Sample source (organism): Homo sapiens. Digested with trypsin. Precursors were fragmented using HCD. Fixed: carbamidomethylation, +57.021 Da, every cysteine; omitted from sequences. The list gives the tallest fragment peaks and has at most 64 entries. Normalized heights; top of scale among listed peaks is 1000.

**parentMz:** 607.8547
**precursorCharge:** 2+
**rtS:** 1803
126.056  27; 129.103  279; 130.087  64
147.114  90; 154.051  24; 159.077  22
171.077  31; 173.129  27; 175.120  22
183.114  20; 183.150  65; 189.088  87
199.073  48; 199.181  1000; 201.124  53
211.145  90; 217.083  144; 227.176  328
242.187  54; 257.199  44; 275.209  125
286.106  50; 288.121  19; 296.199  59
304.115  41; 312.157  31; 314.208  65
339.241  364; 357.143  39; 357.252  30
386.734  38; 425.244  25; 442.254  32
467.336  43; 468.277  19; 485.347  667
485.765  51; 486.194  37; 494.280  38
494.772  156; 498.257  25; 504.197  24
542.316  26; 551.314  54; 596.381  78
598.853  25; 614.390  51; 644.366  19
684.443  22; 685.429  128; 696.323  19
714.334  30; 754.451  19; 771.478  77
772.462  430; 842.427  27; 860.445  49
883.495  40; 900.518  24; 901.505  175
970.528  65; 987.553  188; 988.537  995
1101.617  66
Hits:
#1 LLSESAQ[Deamidated]PLKK (99%)
Chemical formula: C54H95N13O18
Monoisotopic mass: 1213.6918 Da
Mass error: +2.5 ppm
Cleavages seen: 9 of 10
Source protein: Thioredoxin-related transmembrane protein 1 (TMX1, Q9H3N1)
Precursor neutral mass: 1213.695 Da
Stretches of unproven order: P8-L9
Peaks accounted for: 147.114: y1+, 275.209: y2+, 485.347: y4+, 614.390: y5+, 685.429: y6+, 772.462: y7+, 386.734: y7++, 901.505: y8+, 988.537: y9+, 494.772: y9++, 1101.617: y10+, 551.314: y10++, 227.176: b2+, 314.208: b3+, 129.103: y1-H2O+, 130.087: y1-NH3+, 257.199: y2-H2O+, 467.336: y4-H2O+, 754.451: y7-H2O+, 883.495: y8-H2O+, 442.254: y8-H2O++, 970.528: y9-H2O+, 485.765: y9-H2O++, 296.199: b3-H2O+, 425.244: b4-H2O+, 199.181: a2+, 598.853: parent-H2O++, 159.077: int SA, 173.129: int LS-CO, 183.114: int LS-H2O, 183.150: int PL-CO, 189.088: int SE-CO, 199.073: int SE-H2O, 201.124: int LS, 211.145: int PL, 217.083: int SE, 242.187: int LK, 286.106: int SES-H2O, 288.121: int ESA, 304.115: int SES, 339.241: int PLK